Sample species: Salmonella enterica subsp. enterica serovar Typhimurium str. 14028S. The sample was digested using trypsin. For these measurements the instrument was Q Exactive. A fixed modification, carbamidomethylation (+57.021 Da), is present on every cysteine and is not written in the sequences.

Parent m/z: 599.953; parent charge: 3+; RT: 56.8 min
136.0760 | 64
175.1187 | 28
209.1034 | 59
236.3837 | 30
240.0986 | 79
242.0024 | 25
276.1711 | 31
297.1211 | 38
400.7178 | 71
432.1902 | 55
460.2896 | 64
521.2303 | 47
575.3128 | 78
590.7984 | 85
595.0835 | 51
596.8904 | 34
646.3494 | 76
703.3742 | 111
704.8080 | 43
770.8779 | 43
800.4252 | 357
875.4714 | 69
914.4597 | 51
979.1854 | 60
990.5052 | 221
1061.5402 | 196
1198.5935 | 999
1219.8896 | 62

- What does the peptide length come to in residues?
  A total of 16 residues.

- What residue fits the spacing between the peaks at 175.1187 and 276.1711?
  Observed difference: 101.0524. Matching residue: threonine (T). Residue mass: 101.0477.

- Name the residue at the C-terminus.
  Arginine, R.

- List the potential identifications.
  EQGYYDKNPGADIATR
Confidence: near certain

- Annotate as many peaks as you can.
  136.0760 = imm. Y, 175.1187 = y1, 240.0986 = b2-18, 276.1711 = y2, 297.1211 = b3-18, 400.7178 = y8^2, 460.2896 = y4, 575.3128 = y5, 646.3494 = y6, 703.3742 = y7, 770.8779 = y14^2, 800.4252 = y8, 914.4597 = y9

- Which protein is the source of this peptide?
  sn-glycerol-3-phosphate-binding periplasmic protein UgpB (ugpB, Q7CPK0, Salmonella typhimurium), residues 359 to 374 (other genes whose proteins hold it: 6).

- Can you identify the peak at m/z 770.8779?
  At m/z 770.8779: y14^2, corresponding to the last 14 residues (GYYDKNPGADIATR), charge 2+.